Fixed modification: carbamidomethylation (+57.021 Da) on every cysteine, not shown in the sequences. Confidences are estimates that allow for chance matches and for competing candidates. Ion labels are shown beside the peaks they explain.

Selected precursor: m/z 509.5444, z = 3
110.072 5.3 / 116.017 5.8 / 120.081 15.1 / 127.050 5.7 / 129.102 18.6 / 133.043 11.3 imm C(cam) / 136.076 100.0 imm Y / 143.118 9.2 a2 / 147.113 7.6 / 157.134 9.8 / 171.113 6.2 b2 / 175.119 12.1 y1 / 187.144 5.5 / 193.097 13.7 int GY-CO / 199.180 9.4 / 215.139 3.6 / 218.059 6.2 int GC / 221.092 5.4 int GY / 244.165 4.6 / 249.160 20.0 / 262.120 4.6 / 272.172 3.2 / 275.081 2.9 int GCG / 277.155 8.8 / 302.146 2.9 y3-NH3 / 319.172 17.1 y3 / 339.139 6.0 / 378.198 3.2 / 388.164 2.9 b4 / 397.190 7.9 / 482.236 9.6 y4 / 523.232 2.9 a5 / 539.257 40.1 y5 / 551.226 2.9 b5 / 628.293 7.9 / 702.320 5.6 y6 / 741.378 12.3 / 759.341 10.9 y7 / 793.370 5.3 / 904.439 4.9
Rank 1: LGCGYGCGYGYGSR
P(correct): 99%
Calculated monoisotopic mass: 1525.6078 Da
Mass error: +2.3 ppm
Matched intensity: 60%
Bond coverage: 9 of 13
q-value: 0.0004
Observed mass: 1525.611 Da
Order not fixed by the main ion series: L1-G2, C3-G4, G6-C7, G12-S13

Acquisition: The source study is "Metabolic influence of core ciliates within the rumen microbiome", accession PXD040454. Sample source (organism): Capra hircus. Conditions of this sample: material: rumen fluid. Enzyme used for proteolysis: trypsin. Spectra from Q Exactive HF.